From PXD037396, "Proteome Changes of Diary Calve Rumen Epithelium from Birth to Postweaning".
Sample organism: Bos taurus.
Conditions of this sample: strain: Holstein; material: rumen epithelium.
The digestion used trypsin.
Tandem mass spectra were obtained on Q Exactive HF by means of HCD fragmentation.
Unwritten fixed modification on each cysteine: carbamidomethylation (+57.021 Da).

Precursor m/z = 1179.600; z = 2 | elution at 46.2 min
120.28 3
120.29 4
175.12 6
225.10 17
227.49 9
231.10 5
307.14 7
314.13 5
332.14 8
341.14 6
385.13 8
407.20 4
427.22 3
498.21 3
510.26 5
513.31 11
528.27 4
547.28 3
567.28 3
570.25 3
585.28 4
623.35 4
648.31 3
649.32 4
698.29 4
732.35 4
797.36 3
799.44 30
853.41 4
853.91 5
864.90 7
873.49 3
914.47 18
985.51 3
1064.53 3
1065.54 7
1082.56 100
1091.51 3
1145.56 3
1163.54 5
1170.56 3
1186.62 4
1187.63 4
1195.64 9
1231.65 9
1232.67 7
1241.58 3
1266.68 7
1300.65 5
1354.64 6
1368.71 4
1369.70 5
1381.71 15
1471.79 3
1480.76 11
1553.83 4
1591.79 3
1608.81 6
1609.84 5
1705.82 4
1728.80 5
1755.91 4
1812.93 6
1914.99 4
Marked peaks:
175.12 y1
513.31 y4
799.44 y7
914.47 y8
985.51 y9
1082.56 y10
1195.64 y11
1266.68 y12
1381.71 y13
1480.76 y14
1608.81 y15
1755.91 y16
1812.93 y17
231.10 b2
332.14 b3
1163.54 b11
1064.53 y10-H2O
1065.54 y10-NH3
1591.79 y15-NH3
314.13 b3-H2O
427.22 b4-H2O
528.27 b5-H2O
585.28 b6-H2O
732.35 b7-H2O
1145.56 b11-H2O
341.14 int. PAN(+0.98)G
570.25 int. PAN(+0.98)GQT
Peptide call: TETITGFQVDAIPAN(+0.98)GQTPIQR, probability 0.99
PTMs: deamidation on N15 | Calculated mass: 2357.1863 Da | Backbone bonds with an ion: 15 of 21 | Neutral mass: 2357.185 Da | Residues whose order the peaks leave open: T1-E2, I4-T5, G16-T18, P19-Q21